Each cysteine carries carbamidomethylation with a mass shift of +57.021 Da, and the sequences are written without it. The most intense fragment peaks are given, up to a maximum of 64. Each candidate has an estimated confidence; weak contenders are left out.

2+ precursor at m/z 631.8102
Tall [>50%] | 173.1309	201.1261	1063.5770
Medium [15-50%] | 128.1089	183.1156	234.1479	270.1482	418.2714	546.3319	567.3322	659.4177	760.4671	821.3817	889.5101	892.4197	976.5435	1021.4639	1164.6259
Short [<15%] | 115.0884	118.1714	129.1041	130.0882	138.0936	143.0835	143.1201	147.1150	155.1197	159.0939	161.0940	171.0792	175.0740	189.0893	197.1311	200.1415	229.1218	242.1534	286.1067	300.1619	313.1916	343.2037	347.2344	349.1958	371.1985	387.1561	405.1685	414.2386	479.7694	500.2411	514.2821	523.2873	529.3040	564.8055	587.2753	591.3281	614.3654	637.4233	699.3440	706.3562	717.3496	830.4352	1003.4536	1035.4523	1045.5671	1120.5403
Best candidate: AAVEAN(deam)DIEAMK, about even, 50%; else AAVEAN(deam)DLEAMK, about even, 50%
These differ only by I and L, which have the same mass.
Precursor neutral mass: 1261.606 Da
Fragment matches, assuming the first: a2 at 115.0884, y1-H2O at 129.1041, y1-NH3 at 130.0882, b2 at 143.0835, y1 at 147.1150, b3 at 242.1534, a4 at 343.2037, y3 at 349.1958, b4 at 371.1985, y5 at 591.3281, y6 at 706.3562, y7 at 821.3817, y8 at 892.4197, y9-H2O at 1003.4536, y9 at 1021.4639, y10 at 1120.5403

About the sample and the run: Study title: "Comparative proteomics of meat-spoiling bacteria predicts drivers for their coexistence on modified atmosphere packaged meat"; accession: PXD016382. Five meat-spoiling bacteria (Brochothrix thermosphacta and four lactic acid bacteria of the genera Carnobacterium and Leuconostoc) were grown in a meat simulation medium under constant aeration with air, 100% N2, 30% CO2/70% O2 or 30% CO2/70% N2. The study asks how oxygen and carbon dioxide reshape each species' proteome, using label-free quantitative proteomics of exponential-phase cells from triplicate cultures. The sample: material: bacterial cells; medium: meat simulation medium; time: exponential growth phase. Digestion was done with trypsin. Instrument: Q Exactive HF-X (fragmentation by HCD).